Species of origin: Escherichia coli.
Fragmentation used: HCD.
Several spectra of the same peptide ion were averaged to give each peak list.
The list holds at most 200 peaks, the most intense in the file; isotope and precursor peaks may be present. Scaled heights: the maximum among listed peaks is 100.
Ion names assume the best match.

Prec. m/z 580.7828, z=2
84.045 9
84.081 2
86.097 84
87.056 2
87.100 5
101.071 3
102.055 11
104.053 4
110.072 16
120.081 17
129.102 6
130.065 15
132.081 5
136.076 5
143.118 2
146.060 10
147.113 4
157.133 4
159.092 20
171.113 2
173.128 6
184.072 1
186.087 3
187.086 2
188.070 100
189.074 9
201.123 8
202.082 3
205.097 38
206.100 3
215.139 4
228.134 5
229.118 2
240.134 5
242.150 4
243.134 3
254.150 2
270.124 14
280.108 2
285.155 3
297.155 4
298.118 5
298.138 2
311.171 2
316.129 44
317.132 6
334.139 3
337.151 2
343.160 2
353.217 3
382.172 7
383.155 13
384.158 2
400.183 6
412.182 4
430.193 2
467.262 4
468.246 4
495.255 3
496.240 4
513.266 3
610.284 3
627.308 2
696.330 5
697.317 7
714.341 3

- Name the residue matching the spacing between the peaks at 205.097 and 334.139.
  The spacing of 129.042 matches glutamate (E), whose residue mass is 129.043.

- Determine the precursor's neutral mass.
  The neutral mass is 1159.551 Da, from (m/z − 1.00728) × 2.

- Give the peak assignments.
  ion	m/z
y1 +W	205.097
y2 +E	334.139
b2 +QG	186.087
b3 +V	285.155
b4 +D	400.183
b5 +L	513.266
b6 +N	627.308
b7 +S	714.341
y1-18	187.086
y2-18	316.129
b4-18	382.172
b4-17	383.155
b5-18	495.255
b5-17	496.240
b6-17	610.284
b7-18	696.330
b7-17	697.317
a1	101.071
internal SI-28	173.128
internal NS-18	184.072
internal SI	201.123
internal NS	202.082
internal IE-28	215.139
internal LN	228.134
internal DL	229.118
internal IE	243.134
internal DLN	343.160
internal DLNS	430.193
E-18 immonium	84.045
L/I immonium	86.097
N immonium	87.056
E immonium	102.055
W immonium	159.092
L/I immonium isotope	87.100
y1 isotope	206.100
y2-18 isotope	317.132
b4-17 isotope	384.158

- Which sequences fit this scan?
  QGVDLNSIEW
Confidence: 99%